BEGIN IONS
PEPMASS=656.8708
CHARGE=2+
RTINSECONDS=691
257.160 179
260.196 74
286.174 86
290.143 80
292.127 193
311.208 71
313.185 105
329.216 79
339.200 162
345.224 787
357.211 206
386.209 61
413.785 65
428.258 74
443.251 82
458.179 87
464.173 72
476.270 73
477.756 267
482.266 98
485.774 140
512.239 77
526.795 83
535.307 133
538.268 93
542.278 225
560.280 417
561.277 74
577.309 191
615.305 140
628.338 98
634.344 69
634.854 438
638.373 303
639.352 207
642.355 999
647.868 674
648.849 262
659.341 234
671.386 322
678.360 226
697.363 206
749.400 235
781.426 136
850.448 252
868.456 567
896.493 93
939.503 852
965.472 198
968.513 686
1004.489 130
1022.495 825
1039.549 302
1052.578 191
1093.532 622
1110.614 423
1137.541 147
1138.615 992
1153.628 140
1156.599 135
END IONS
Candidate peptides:
1) AATLASRPAEAVR [very strong]
Modifications: none | Chemical formula: C55H97N19O18 | Calculated monoisotopic mass: 1311.7259 Da | Precursor mass error: +0.9 ppm | Share of listed intensity explained: 50% | Backbone bonds with an ion: 7 of 12 | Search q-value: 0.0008 | From protein: Enoyl-CoA hydratase/isomerase family protein (MXAN_7157, Q1CWF3) | Location: 191-203 | Organism: Myxococcus xanthus
Peak identities:
m/z 257.160: y2-NH3
m/z 286.174: int ATL
m/z 329.216: a4
m/z 339.200: b4-H2O
m/z 345.224: y3
m/z 357.211: b4
m/z 428.258: int LASR
m/z 443.251: y8++
m/z 526.795: y10-NH3++
m/z 535.307: y10++
m/z 642.355: y6
m/z 647.868: prec-H2O++
m/z 671.386: b7
m/z 781.426: y7-NH3
m/z 868.456: y8-NH3
m/z 939.503: y9-NH3
m/z 968.513: b10
m/z 1039.549: b11
m/z 1052.578: y10-NH3
m/z 1138.615: b12
m/z 1153.628: y11-NH3
Likely interfering peptide: GYAGDTATTSEIK/2 at m/z 657.32, with y2 260.196, b3 292.127, b5 464.173, y4 476.270, y6 678.360, y7 749.400, y8 850.448, y9 965.472, y10 1022.495, y11 1093.532

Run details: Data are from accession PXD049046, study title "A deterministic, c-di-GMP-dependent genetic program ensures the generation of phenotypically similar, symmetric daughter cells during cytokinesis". The sample was obtained from Myxococcus xanthus. Sample conditions: material: cells; treatment: biotin 100 µM and cephalexin 35 µg/ml; time: 4 h; medium: 1% CTT liquid medium; extract: streptavidin enrichment of biotinylated proteins, on-bead tryptic digest. The peptides result from digestion with trypsin. Recorded with HCD fragmentation (instrument: Orbitrap Exploris 480).